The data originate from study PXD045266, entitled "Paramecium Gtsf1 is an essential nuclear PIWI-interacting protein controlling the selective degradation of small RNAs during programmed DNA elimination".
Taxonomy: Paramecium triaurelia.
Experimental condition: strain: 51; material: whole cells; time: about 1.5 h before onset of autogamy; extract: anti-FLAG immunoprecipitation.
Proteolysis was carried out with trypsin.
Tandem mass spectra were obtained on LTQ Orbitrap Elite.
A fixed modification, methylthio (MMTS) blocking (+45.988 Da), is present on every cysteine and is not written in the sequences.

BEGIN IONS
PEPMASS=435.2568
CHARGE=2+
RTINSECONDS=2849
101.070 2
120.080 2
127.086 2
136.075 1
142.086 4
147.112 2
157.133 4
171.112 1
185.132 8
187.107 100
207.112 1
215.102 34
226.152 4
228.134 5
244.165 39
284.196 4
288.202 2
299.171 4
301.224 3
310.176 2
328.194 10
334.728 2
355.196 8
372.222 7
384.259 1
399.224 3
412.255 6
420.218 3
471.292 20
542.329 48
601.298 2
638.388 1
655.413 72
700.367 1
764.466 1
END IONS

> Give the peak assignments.
y1 = 147.112 | y2 = 244.165 | y3 = 372.222 | y4 = 471.292 | y5 = 542.329 | y6 = 655.413 | b2 = 215.102 | b4 = 399.224 | y3-NH3 = 355.196 | y6-NH3 = 638.388 | b3-H2O = 310.176 | a2 = 187.107 | AV internal = 171.112 | VQ internal = 228.134 | VLA internal = 284.196 | AVQ internal = 299.171 | LAVQ internal = 412.255 | imm. Q = 101.070

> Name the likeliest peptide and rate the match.
DVLAVQPK [99%]

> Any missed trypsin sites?
Zero missed sites.

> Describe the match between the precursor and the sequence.
m/z calculated: 435.2582. Resulting error: -3.2 ppm.

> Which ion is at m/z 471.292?
The peak at m/z 471.292 is assigned to y4, which represents the last 4 residues (VQPK), charge 1+.

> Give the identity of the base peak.
The peak at m/z 187.107 is the ion a2, which here means the first 2 residues (DV), charge 1+, minus CO.